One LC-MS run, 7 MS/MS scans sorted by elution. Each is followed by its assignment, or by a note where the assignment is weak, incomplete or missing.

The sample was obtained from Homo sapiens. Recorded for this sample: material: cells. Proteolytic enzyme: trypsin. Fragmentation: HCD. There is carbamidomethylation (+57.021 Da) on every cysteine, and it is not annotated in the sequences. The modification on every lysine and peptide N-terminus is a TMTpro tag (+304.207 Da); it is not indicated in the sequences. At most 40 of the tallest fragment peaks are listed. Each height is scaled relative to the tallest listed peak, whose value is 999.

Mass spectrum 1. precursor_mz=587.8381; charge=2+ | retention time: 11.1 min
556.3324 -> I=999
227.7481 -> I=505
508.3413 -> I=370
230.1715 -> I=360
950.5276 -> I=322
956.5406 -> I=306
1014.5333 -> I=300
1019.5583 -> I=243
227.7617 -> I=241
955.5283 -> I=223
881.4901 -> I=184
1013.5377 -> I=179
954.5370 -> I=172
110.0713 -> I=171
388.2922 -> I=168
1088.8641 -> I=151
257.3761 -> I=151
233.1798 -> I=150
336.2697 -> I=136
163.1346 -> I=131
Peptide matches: unknown

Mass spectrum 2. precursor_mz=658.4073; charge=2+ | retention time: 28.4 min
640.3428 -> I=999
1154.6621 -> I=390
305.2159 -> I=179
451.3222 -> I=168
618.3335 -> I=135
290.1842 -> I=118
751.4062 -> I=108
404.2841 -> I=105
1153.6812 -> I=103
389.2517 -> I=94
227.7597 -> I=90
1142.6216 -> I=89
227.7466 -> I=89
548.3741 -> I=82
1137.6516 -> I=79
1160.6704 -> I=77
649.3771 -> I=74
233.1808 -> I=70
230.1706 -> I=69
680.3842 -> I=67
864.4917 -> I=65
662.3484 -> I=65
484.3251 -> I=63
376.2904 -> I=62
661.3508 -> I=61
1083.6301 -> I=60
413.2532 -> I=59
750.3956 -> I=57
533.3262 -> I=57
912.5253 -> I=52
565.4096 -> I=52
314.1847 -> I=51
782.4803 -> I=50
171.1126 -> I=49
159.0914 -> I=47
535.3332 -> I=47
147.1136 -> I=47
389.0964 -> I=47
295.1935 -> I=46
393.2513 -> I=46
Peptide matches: no peptide assigned

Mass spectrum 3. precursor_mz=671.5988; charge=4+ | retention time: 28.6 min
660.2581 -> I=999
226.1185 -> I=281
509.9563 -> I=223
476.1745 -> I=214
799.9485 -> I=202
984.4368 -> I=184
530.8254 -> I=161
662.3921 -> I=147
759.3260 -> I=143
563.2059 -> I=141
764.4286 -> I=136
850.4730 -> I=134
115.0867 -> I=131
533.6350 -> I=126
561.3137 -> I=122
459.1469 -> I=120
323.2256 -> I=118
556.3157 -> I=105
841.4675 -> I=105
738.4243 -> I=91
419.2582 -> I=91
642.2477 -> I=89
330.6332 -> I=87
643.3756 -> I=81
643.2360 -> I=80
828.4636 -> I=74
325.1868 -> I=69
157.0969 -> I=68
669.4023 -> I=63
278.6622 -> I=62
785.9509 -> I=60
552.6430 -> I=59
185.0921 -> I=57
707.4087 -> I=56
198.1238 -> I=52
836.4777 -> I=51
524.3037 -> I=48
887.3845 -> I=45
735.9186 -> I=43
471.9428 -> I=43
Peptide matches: none found

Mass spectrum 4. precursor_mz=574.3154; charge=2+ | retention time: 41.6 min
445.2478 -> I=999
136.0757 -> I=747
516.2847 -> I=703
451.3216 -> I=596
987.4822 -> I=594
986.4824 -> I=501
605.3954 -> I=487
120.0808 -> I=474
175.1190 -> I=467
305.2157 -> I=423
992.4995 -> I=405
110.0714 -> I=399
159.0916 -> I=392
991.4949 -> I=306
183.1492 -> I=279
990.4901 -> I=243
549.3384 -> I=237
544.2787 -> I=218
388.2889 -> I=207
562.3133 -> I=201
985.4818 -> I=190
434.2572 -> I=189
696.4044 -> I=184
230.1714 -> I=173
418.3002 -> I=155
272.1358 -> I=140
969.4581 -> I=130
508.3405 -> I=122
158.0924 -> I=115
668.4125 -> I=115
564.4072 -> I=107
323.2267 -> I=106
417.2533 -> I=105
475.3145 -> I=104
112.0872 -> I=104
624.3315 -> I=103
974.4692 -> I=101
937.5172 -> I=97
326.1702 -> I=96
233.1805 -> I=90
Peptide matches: none found

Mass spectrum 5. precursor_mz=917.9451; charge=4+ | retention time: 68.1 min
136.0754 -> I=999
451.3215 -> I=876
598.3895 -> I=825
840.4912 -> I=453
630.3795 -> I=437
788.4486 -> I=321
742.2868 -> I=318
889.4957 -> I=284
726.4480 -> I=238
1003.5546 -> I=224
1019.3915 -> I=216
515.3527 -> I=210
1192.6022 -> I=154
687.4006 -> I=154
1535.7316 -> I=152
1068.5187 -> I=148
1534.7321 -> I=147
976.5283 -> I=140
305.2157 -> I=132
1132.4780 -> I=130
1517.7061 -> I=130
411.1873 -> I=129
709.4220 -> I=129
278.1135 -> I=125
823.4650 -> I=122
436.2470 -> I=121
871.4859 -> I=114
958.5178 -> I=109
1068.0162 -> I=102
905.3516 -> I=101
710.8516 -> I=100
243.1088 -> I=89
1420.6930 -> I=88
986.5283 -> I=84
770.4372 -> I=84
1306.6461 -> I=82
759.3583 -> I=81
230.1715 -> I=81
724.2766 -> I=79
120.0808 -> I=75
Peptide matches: no peptide assigned

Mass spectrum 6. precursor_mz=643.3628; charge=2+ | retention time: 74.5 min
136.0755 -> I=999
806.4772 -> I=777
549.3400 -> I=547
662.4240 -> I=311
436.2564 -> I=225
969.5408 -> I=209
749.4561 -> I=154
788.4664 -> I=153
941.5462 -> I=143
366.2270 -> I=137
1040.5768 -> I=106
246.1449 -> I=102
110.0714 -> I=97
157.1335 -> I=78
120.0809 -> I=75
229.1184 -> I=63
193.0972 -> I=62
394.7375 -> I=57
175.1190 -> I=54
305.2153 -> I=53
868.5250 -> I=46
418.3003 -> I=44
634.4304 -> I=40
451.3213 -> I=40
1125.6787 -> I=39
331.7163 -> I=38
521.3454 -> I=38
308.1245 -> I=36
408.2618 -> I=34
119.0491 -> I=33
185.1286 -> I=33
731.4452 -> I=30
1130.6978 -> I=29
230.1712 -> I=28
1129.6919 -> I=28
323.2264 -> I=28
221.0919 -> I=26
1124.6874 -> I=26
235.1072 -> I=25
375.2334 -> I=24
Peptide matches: unknown

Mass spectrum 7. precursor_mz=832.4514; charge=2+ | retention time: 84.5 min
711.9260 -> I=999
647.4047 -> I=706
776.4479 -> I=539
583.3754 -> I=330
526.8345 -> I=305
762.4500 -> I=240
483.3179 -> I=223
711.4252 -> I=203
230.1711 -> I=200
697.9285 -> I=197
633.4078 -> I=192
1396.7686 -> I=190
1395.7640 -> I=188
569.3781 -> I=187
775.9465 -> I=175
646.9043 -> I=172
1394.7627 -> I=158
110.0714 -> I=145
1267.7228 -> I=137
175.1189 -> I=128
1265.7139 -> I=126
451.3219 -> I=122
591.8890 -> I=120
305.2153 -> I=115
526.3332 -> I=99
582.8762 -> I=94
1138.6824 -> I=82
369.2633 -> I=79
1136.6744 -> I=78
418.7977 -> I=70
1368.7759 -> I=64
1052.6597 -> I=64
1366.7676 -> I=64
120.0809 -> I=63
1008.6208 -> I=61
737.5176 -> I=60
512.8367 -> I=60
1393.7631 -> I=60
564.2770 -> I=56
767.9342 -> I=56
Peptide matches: unassigned